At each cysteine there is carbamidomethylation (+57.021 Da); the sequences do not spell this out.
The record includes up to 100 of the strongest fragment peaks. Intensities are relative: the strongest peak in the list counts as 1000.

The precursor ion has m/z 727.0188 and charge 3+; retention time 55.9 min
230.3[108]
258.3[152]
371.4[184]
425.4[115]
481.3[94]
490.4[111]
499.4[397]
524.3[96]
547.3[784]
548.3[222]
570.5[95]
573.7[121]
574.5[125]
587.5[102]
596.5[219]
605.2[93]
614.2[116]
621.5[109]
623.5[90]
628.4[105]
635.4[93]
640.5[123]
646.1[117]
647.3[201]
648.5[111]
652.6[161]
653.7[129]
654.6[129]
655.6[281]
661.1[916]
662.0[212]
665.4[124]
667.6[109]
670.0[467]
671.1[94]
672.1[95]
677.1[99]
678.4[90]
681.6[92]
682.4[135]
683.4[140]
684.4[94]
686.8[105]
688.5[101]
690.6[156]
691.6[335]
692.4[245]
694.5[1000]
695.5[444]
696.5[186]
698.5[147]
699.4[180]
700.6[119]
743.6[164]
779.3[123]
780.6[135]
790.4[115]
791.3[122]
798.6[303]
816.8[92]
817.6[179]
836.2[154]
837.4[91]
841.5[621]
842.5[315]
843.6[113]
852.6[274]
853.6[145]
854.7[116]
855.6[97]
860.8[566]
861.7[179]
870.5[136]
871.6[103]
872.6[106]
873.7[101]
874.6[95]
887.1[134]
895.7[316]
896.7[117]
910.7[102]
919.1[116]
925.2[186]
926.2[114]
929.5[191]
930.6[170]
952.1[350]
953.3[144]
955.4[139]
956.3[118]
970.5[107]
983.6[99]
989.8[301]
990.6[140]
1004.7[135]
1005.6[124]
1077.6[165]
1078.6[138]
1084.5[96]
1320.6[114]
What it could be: {"EFITEHLPQNEFFGESVR": "confident"}
PTMs: none
Explained intensity: 34%
Cleavages seen: 10 of 17
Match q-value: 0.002
From protein: Ferredoxin--NADP reductase (fpr-I, Q88MD5)
Protein positions: 155-172
Species: Pseudomonas putida
Observed mass: 2178.035 Da
Residues the ladder does not order: E1-F2, T4-E5, H6-L7, P8-Q9, E15-R18
Matched peaks:
ion	m/z
y(4)+	490.4
y(5)+ +G	547.3
y(6)+ +F	694.5
y(7)+ +F	841.5
y(8)+ +E	970.5
y(9)+ +N	1084.5
y(11)++ +PQ	655.6
y(13)++ +HL	780.6
y(15)++ +TE	895.7
y(16)++ +I	952.1
b(7)+	870.5
b(11)++	670.0
b(12)++ +F	743.6
b(11)-H2O++	661.1
y(6)+ isotope	695.5
y(7)+ isotope	842.5

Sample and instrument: The sample derives from Pseudomonas putida KT2440. Experimental condition: strain: KT2440; material: PHA granules; medium: M63 nitrogen-limited minimal medium with 15 mM sodium octanoate; time: 24 hours; extract: sucrose gradient granule isolation. Cleavage enzyme: trypsin. The measurements used LTQ Orbitrap Velos as the mass spectrometer and CID for fragmentation. Expect fragment mass errors of up to 0.5 m/z.